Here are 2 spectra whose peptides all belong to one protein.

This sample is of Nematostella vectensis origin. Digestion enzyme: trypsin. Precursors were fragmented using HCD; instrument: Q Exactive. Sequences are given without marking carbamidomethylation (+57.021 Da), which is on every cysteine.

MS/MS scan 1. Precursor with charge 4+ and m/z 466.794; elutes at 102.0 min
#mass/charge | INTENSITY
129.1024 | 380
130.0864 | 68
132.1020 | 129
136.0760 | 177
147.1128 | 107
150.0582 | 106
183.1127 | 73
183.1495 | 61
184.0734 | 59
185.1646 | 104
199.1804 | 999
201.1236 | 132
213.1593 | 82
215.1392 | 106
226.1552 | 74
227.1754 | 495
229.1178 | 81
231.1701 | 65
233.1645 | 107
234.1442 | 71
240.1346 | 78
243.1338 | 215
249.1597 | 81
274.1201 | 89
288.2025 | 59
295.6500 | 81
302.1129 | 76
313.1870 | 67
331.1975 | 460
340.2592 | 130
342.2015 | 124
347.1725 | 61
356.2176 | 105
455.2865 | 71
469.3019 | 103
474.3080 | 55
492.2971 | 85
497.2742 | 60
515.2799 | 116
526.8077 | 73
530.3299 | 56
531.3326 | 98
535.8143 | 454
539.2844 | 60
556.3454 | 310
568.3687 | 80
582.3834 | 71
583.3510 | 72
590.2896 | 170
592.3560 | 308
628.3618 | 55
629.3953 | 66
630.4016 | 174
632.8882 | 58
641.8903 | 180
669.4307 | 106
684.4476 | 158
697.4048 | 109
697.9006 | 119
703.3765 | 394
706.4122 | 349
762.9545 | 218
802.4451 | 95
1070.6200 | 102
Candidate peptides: {"ILLLEVLSGEKLPKPSK": "very strong, 99%"}
What each peak is:
  129.10 y1-H2O+
  130.09 y1-NH3+
  147.11 y1+
  183.11 LS-H2O internal
  185.16 VL-CO internal
  199.18 a2+
  201.12 LS internal
  213.16 VL internal
  215.14 LE-CO internal
  226.16 PK internal
  227.18 b2+
  229.12 EV internal
  234.14 y2+
  243.13 LE internal
  313.19 y3-H2O+
  331.20 y3+
  340.26 b3+
  342.20 LEV internal
  356.22 LLE internal
  455.29 LLEV internal
  469.30 LLLE internal
  492.30 y9++
  526.81 y10-H2O++
  535.81 y10++
  556.35 y5+
  582.38 b5+
  583.35 y11-H2O++
  592.36 y11++
  632.89 y12-H2O++
  641.89 y12++
  669.43 y6+
  697.40 y13-H2O++
  697.90 y13-NH3++
  706.41 y13++
  762.95 y14++
  1070.62 y10+

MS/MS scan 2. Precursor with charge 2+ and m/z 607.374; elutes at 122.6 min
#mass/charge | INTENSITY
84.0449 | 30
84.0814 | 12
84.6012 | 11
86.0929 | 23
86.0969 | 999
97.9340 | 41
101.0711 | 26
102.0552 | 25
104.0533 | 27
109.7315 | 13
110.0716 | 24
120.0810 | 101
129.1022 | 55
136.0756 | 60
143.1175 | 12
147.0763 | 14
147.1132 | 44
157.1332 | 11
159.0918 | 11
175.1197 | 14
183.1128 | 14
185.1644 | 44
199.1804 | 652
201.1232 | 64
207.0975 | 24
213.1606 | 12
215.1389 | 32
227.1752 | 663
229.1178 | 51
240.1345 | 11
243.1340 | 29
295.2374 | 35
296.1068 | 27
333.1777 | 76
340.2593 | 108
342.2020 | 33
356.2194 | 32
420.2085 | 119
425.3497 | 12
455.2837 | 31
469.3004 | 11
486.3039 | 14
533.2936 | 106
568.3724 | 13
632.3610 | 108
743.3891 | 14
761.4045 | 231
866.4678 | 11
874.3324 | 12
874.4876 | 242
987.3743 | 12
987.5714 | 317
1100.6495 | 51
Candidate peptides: {"ILLLEVLSGEK": "very strong, 99%"}
What each peak is:
  84.04 imm. E-H2O
  84.08 imm. K-NH3
  86.10 imm. L/I
  102.06 imm. E
  129.10 y1-H2O+
  147.11 y1+
  183.11 LS-H2O internal
  185.16 VL-CO internal
  199.18 a2+
  201.12 LS internal
  213.16 VL internal
  215.14 LE-CO internal
  227.18 b2+
  229.12 EV internal
  243.13 LE internal
  333.18 y3+
  340.26 b3+
  342.20 LEV internal
  356.22 LLE internal
  420.21 y4+
  455.28 LLEV internal
  469.30 LLLE internal
  533.29 y5+
  632.36 y6+
  743.39 y7-H2O+
  761.40 y7+
  874.49 y8+
  987.57 y9+
  1100.65 y10+

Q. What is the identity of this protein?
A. Spectrin beta chain (NEMVEDRAFT_v1g165235, A7S1C0).